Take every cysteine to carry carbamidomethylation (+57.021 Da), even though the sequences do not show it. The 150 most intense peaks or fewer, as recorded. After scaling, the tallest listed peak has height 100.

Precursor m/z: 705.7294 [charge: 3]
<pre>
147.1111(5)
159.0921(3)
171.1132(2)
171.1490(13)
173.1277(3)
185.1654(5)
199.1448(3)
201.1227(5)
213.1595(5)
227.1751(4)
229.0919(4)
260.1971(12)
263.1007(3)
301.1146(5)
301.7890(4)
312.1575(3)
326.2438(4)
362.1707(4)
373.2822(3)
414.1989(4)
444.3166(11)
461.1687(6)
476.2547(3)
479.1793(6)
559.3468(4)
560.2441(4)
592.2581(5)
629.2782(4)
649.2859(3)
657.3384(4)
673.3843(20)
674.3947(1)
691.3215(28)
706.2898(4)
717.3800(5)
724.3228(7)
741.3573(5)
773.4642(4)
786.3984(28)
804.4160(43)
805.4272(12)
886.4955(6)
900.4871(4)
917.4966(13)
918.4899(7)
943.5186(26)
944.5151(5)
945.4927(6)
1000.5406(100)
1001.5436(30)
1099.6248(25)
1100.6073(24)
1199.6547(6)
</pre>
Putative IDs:
1. LSEFDVLIVVGGNVNDAILK 99%
PTMs: none
Calculated mass: 2114.1623 Da
Mass error: +1.9 ppm
Intensity explained: 79%
Backbone bonds with an ion: 15 of 19
Source protein: DJ-1/PfpI domain-containing protein (SMACR_00892, A0A8S8ZPG9)
Order not fixed by the main ion series: L1-S2, E3-D5, N13-V14
What each peak is:
y1	147.1111
y2	260.1971
y3	373.2822
y4	444.3166
y5	559.3468
y6	673.3843
y8	886.4955
y9	943.5186
y10	1000.5406
y11	1099.6248
b2	201.1227
b5	592.2581
b6	691.3215
b7	804.4160
b8	917.4966
b3-H2O	312.1575
b7-H2O	786.3984
a2	173.1277
int(VV-CO)	171.1490
int(VL-CO)	185.1654
int(VV)	199.1448
int(VL)	213.1595
int(LI)	227.1751
int(GGN)	229.0919
int(FD)	263.1007
int(NDA)	301.1146
int(VLI)	326.2438
int(FDV)	362.1707
int(NDAI)	414.1989
int(SEFD)	479.1793
y9 M+1	944.5151
y10 M+1	1001.5436

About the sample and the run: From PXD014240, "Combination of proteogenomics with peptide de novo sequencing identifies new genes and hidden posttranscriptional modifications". Sample from Sordaria macrospora. Digest: trypsin.